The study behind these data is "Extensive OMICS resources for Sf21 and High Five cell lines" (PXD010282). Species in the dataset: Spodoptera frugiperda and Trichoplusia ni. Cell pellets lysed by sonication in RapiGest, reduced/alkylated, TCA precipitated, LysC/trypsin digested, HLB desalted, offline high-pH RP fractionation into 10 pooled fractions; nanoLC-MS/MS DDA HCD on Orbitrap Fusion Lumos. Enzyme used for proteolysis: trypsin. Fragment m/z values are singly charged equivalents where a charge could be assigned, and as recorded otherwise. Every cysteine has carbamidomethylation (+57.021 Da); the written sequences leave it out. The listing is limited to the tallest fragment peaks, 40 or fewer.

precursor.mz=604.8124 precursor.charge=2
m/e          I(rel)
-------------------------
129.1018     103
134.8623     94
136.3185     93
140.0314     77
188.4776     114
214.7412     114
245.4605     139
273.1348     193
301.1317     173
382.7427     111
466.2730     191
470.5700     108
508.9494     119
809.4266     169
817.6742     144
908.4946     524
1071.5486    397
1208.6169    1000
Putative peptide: HYVNQTPPPR
Assignment confidence: strong, 90%
Mass error: +0.4 ppm | Observed mass: 1207.610 Da
Explained peaks: 273.1348 = a2; 301.1317 = b2; 466.2730 = y4; 809.4266 = y7; 908.4946 = y8; 1071.5486 = y9; 1208.6169 = precursor